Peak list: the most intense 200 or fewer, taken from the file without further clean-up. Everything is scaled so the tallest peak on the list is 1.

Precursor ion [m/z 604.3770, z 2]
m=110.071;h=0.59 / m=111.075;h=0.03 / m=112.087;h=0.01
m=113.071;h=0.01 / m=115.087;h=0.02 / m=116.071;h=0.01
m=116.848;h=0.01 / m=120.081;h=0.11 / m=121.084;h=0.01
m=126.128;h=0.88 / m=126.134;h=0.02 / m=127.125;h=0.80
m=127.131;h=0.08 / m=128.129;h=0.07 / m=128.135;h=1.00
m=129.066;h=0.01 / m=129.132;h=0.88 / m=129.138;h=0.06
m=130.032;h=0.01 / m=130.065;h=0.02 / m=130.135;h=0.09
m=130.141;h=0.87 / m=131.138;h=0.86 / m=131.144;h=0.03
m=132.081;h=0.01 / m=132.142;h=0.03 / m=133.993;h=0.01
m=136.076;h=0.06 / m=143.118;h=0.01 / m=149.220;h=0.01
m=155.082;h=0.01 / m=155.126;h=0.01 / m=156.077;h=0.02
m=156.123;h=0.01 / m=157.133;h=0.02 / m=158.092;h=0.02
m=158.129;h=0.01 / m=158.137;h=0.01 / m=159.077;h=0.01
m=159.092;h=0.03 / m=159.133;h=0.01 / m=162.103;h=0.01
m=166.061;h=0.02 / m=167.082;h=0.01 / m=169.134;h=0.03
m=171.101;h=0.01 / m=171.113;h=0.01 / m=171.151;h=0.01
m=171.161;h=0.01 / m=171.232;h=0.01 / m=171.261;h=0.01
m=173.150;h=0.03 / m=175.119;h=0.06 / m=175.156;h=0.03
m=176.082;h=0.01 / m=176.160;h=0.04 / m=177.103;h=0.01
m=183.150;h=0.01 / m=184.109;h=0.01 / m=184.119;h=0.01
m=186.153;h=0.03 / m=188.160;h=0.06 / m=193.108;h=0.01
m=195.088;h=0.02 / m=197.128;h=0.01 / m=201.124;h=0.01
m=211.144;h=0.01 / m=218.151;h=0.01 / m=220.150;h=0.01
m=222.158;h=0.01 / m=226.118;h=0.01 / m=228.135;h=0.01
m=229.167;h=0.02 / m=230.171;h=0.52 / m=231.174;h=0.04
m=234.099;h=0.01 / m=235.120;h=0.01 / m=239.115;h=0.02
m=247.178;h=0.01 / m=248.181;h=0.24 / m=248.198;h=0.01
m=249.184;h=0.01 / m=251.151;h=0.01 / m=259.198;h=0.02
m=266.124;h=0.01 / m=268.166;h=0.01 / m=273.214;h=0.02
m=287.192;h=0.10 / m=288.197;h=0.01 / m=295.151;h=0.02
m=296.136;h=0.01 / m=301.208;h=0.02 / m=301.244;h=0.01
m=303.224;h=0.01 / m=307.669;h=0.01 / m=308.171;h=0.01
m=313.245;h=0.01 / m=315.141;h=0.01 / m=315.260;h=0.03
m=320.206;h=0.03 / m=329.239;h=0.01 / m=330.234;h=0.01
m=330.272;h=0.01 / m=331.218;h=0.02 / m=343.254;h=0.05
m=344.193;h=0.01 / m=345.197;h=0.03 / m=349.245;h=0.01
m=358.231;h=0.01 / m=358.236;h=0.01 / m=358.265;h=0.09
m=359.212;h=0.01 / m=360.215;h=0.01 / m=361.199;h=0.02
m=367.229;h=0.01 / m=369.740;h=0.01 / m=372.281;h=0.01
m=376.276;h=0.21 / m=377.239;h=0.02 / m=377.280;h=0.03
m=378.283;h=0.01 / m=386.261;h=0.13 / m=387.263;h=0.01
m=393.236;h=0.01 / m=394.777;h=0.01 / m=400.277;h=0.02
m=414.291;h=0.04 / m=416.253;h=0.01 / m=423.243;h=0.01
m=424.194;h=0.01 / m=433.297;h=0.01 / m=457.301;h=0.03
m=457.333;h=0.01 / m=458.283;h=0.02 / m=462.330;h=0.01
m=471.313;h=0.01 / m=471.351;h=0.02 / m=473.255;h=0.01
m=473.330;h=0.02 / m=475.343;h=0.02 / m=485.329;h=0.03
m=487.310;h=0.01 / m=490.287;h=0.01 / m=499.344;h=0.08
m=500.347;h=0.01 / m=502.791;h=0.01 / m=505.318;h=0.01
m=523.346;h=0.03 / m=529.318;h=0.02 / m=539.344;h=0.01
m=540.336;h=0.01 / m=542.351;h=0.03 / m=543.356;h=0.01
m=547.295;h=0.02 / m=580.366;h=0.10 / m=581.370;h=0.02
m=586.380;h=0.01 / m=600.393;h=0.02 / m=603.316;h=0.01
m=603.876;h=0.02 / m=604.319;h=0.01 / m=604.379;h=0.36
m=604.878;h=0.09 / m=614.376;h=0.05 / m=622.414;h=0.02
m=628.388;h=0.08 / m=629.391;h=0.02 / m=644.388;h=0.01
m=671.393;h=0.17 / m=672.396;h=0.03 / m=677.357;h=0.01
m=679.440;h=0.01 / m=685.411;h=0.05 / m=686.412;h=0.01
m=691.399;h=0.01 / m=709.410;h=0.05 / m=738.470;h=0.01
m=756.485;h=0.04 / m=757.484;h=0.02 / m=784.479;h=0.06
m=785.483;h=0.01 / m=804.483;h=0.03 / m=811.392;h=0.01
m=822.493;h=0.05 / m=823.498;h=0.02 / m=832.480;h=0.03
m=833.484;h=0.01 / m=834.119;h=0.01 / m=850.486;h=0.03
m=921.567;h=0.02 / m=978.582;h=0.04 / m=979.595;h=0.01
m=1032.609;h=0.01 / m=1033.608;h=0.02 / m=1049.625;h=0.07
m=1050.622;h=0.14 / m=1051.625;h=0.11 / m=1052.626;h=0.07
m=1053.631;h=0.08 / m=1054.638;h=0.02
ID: [TMT6plex]-GVLEGFK[TMT6plex]
Match confidence: 0.99
Formula: C51[13C]8H96N10[15N]2O14; Calculated monoisotopic mass: 1206.7378 Da; Precursor mass error: +1.4 ppm; Intensity explained: 68%; Backbone bonds with an ion: 6 of 6; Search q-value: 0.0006; Protein match: Transforming acidic coiled-coil-containing protein 1 (TACC1, O75410); Residues: 700-706; Neutral mass: 1206.739 Da; Stretches of unproven order: none
Peak labels:
ion	m/z
reporter ion	128.135
reporter ion	126.128
reporter ion	129.132
reporter ion	130.141
reporter ion	131.138
reporter ion	127.125
cleaved tag	230.171
parent++	604.379
y1+	376.276
b2+	386.261
immonium F	120.081
y3+	580.366
b1+	287.192
reporter ion	130.135
parent++ iso1	604.878
a2+	358.265
b3+	499.344
b4+	628.388
reporter ion	127.131
reporter ion	128.129
reporter ion	129.138
b5+	685.411
y4+	709.410
y5+	822.493
cleaved tag iso1	231.174
reporter ion iso1	132.142
reporter ion	131.144
y5-H2O+	804.483
y2+	523.346
y1+ iso1	377.280
b6+	832.480
a4+	600.393
a1+	259.198
y5+ iso1	823.498
b4+ iso1	629.391
reporter ion	126.134
a3+	471.351
y3+ iso1	581.370
y6+	921.567
b2+ iso1	387.263
y4-H2O+	691.399
y1+ iso2	378.283
b5+ iso1	686.412
b3+ iso1	500.347
b6+ iso1	833.484
immonium F iso1	121.084
b1+ iso1	288.197

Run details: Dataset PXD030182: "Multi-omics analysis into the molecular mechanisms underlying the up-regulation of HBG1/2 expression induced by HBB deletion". The sample was prepared from Homo sapiens. Conditions of this sample: strain: HUDEP2; material: cells; mixed conditions: wild type and HBB knockout. Cleaved with trypsin. Run on LTQ Orbitrap, fragmented with HCD.